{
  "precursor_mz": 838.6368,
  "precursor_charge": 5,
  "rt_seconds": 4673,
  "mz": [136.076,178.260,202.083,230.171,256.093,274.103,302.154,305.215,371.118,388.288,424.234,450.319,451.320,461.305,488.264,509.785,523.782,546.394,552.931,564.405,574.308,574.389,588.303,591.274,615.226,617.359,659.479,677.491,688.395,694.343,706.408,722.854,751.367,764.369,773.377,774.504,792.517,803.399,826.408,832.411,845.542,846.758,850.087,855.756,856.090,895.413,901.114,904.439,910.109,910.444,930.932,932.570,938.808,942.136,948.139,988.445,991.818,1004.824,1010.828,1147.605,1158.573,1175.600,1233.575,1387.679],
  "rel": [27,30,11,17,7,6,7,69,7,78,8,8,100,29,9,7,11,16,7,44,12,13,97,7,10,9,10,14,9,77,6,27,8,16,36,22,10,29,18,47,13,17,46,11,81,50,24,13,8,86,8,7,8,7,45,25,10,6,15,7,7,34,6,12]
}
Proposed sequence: [TMTpro]-QREEQAEPDGTEDADK[TMTpro]SAYLMGLNSAD[Dehydrated]LLK[TMTpro] 0.85
Formula: C161[13C]21H293N41[15N]6O62S
Calculated mass: 4188.1467 Da
Mass error: +0.2 ppm
Cleavages seen: 23 of 29
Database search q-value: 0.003
Protein: Myosin-6 (Myh6, Q02566)
Observed mass: 4188.148 Da
Stretches of unproven order: Q1-E4, P8-D9, E12-D13, L23-N24
What each peak is: {"136.076": "imm Y", "202.083": "int NS", "256.093": "int SAD[Dehydrated]", "274.103": "int DGT", "302.154": "int LMG", "305.215": "intact tag", "424.234": "b4(2+)", "451.320": "y1", "488.264": "b5(2+)", "523.782": "b6(2+)", "546.394": "y2-H2O", "564.405": "y2", "588.303": "b7(2+)", "615.226": "int PDGTED", "659.479": "y3-H2O", "677.491": "y3", "694.343": "b9(2+)", "706.408": "int ADK[TMTpro]S", "722.854": "b10(2+)", "764.369": "b11-H2O(2+)", "773.377": "b11(2+)", "774.504": "y4", "803.399": "b16(3+)", "832.411": "b17(3+)", "845.542": "y5", "856.090": "b18(3+)", "895.413": "b13(2+)", "910.444": "b19(3+)", "930.932": "b14(2+)", "932.570": "y6", "948.139": "b20(3+)", "988.445": "b15(2+)", "991.818": "b21(3+)", "1010.828": "b22(3+)", "1147.605": "a7", "1158.573": "b7-NH3", "1175.600": "b7", "1387.679": "b9"}

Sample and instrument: Species of origin: Mus musculus. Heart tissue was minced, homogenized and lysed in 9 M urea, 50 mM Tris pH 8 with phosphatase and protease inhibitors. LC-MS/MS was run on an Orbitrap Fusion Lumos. The digestion used trypsin. How were the spectra acquired? On Orbitrap Fusion Lumos, using HCD.